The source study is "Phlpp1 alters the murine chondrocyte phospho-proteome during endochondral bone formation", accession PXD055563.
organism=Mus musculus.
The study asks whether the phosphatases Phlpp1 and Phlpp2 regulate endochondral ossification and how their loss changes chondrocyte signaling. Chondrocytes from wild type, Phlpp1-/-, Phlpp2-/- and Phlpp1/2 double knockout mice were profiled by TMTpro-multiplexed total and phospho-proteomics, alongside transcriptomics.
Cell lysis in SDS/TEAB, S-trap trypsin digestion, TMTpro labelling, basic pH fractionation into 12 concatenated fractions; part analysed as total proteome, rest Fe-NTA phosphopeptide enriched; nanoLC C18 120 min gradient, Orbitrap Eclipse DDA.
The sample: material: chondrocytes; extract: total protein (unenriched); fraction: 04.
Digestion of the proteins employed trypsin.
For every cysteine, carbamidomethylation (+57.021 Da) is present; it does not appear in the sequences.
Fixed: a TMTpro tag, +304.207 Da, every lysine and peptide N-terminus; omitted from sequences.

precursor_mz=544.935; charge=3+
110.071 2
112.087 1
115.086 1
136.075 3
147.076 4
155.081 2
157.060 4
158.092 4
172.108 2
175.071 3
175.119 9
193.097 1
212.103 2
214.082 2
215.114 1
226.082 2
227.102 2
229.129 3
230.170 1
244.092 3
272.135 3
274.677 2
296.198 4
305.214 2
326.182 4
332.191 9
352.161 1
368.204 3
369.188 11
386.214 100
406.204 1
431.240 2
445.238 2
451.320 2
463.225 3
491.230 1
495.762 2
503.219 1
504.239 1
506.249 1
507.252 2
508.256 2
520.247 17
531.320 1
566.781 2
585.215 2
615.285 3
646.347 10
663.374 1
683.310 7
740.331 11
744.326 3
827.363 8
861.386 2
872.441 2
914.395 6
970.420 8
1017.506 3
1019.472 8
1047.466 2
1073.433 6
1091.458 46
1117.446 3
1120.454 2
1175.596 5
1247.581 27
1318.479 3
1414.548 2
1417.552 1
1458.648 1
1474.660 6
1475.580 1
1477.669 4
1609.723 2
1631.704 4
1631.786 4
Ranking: {"SRDPEEGGDPGGR": "very strong, 99%"}
Elemental formula: C59[13C]7H106N20[15N]2O26
Monoisotopic mass: 1631.7824 Da
Explained intensity: 51%
Backbone bonds with an ion: 7 of 12
From protein: Ral guanine nucleotide dissociation stimulator-like 2 (Rgl2, Q61193)
Position in protein: 25-37
Organism: Mus musculus
Neutral mass: 1631.783 Da
Annotation:
- 112.09: imm(R-NH3)
- 155.08: internal PG
- 158.09: y1-NH3
- 175.12: y1
- 212.10: internal PGG
- 215.11: y2-NH3
- 226.08: internal EGG-H2O
- 227.10: internal PE
- 244.09: internal EGG
- 272.14: y3-NH3
- 274.68: b2 2+
- 305.21: cleaved tag
- 332.19: b3 2+
- 368.20: y4-H2O
- 369.19: y4-NH3
- 386.21: y4
- 445.24: b5 2+
- 531.32: b2-NH3
- 566.78: b8 2+
- 585.22: internal PEEGGD
- 615.29: y7
- 646.35: b3-NH3
- 663.37: b3
- 744.33: y8
- 872.44: b5-NH3
- 970.42: y10
- 1247.58: b9